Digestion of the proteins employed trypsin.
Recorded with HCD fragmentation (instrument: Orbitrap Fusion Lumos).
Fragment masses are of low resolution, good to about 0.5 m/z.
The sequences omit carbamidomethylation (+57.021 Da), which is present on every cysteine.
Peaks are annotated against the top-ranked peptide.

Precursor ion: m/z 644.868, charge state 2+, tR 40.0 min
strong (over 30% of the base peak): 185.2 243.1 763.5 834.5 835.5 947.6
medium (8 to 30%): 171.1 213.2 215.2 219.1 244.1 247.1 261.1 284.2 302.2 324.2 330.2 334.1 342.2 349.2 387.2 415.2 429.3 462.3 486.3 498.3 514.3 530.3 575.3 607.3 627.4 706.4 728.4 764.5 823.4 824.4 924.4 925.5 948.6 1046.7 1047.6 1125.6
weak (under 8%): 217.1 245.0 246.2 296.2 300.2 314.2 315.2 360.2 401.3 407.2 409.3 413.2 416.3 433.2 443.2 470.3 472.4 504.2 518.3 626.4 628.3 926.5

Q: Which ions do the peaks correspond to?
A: 349.2 is y3 +SSR, 462.3 is y4 +I, 575.3 is y5 +L, 706.4 is y6 +M, 763.5 is y7 +G, 834.5 is y8 +A, 947.6 is y9 +I, 1046.7 is y10 +V, 243.1 is b2 +EL, 342.2 is b3 +V, 324.2 is b3-H2O, 215.2 is a2, 314.2 is a3, 498.3 is a5, 764.5 is y7 iso1, 835.5 is y8 iso1, 948.6 is y9 iso1, 1047.6 is y10 iso1

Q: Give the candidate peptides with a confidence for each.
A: ELVIAGMLISSR (confident)

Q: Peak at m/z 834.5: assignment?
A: At m/z 834.5: y8, corresponding to the last 8 residues (AGMLISSR), charge 1+.

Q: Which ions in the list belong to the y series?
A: y3, y4, y5, y6, y7, y8, y9 and y10.

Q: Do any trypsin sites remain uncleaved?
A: Zero missed sites.

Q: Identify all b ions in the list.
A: b2 and b3.